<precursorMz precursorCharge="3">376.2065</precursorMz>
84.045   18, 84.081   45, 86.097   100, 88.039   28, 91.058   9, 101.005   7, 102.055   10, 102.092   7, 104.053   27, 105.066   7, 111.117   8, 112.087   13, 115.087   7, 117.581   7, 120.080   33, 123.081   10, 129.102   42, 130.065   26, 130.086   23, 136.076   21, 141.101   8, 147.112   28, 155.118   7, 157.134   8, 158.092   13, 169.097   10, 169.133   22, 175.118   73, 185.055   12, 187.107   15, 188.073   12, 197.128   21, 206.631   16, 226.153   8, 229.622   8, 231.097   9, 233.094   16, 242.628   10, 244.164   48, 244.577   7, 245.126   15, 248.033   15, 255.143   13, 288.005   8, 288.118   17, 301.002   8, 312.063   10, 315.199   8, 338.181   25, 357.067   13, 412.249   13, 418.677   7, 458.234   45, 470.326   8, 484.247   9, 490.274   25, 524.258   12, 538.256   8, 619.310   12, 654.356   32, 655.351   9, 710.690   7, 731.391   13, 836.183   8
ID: TEGIVSGAPAPK
Assignment confidence: firm, 99%
Molecular formula: C49H83N13O17; Mass error: -4.7 ppm; Explained intensity: 34%; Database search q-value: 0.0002; Measured neutral mass: 1125.598 Da
Peak identities: 147.112 y1, 244.164 y2, 315.199 y3, 412.249 y4, 206.631 y4 2+, 231.097 b2, 288.118 b3, 129.102 y1-H2O, 130.086 y1-NH3, 226.153 y2-H2O, 84.045 E-H2O immonium, 84.081 K-NH3 immonium, 86.097 L/I immonium, 102.055 E immonium

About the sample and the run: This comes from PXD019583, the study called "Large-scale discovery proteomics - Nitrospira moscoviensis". Sample from Nitrospira moscoviensis. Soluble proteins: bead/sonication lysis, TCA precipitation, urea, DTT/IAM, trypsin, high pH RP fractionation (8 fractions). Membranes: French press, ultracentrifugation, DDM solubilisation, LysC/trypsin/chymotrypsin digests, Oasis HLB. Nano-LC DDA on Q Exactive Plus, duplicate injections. Recorded for this sample: run type: fraction series; strain: M-1; genome: NZ_CP011801.1; material: cells; medium: NOB mineral salts medium with nitrite; setting: membrane bioreactor, steady state; extract: soluble protein fraction, high pH reversed-phase fractionated; fraction: high pH fraction 2. The digest was prepared with trypsin.